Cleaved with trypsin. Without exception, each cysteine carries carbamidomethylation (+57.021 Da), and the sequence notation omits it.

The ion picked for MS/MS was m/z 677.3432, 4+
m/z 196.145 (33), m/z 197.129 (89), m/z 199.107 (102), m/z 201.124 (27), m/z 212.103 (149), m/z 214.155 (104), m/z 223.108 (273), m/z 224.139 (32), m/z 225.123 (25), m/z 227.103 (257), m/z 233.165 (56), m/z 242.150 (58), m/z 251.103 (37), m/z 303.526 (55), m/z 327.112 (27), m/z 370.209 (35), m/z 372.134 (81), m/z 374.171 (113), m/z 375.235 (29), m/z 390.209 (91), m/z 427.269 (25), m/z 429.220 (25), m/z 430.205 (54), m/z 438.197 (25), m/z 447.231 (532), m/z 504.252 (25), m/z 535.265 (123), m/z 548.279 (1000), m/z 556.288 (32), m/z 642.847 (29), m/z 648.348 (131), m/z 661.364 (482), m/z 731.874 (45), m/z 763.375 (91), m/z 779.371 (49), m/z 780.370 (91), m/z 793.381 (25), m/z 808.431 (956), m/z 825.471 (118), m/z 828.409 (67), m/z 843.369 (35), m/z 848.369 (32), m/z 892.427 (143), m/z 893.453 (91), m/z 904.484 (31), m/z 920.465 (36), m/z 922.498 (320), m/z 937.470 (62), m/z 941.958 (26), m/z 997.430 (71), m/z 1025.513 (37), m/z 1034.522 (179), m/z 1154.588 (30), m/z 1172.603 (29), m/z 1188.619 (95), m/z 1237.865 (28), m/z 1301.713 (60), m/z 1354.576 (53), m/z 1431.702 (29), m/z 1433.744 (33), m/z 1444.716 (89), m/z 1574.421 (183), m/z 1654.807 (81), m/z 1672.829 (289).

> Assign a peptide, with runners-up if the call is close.
QIQWLRPHEICPNPEFITGGASR (confidence 99%)

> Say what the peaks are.
390.209: y4; 447.231: y5; 548.279: y6; 661.364: y7; 808.431: y8; 937.470: y9; 1034.522: y10; 242.150: b2; 370.209: b3; 556.288: b4; 825.471: b6; 1188.619: b9; 1301.713: b10; 1672.829: b13; 429.220: y5-H2O; 430.205: y5-NH3; 224.139: b2-H2O; 225.123: b2-NH3; 642.847: b10-NH3^2+; 1444.716: b11-NH3; 828.409: b13-NH3^2+; 214.155: a2; 199.107: int PE-CO; 212.103: int PN; 227.103: int PE; 372.134: int CPN; 374.171: int PEF; 438.197: int PNPE

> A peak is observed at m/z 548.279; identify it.
m/z 548.279 represents y6, namely the last 6 residues (TGGASR), charge 1+.

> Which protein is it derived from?
Family C2 unassigned peptidase (C02 family) (A0A3Q0KJ03), residues 143 to 165; it is shared, with other genes numbering 1.